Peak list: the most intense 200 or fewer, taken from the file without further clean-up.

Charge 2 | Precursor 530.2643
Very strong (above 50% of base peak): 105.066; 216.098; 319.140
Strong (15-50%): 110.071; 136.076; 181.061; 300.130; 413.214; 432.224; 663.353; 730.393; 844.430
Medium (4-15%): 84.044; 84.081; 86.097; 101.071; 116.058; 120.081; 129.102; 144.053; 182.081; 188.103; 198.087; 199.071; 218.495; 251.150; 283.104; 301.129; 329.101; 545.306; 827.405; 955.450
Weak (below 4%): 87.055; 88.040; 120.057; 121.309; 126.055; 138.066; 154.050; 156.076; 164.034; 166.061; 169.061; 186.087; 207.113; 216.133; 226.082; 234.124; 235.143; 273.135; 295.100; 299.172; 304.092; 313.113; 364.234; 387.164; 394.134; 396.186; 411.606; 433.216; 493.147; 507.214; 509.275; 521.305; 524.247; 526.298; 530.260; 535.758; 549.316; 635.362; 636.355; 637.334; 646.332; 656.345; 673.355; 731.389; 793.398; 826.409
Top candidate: SQNGQLIHY
Match confidence: confident, 99%
PTMs: none; Calculated mass: 1058.5145 Da; Precursor error: -0.4 ppm; Share of listed intensity explained: 62%; Bond coverage: 7 of 8; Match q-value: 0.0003; Source protein: Probable glucose sensor protein SLC5A4 (SLC5A4, Q9NY91); Protein positions: 447-455; Protein's organism: Homo sapiens
Identified fragments: 84.044 imm(Q-NH3); 86.097 imm(L/I); 87.055 imm(N); 101.071 imm(Q); 110.071 imm(H); 136.076 imm(Y); 182.081 y1; 186.087 internal GQ; 188.103 a2; 198.087 b2-H2O; 199.071 b2-NH3; 216.098 b2; 251.150 internal IH; 299.172 internal GQL; 300.130 internal QNG; 301.129 y2-H2O; 313.113 b3-NH3; 319.140 y2; 364.234 internal LIH; 387.164 b4; 413.214 internal NGQL; 432.224 y3; 530.260 prec++; 545.306 y4; 656.345 y5-NH3; 730.393 y6; 827.405 y7-NH3; 844.430 y7

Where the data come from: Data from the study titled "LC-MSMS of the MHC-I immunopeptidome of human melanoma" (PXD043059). The analysed material came from Homo sapiens. Recorded for this sample: extract: MHC class I immunoprecipitated peptides. Data were acquired on peptides that had not been treated with a protease. MS instrument: orbitrap.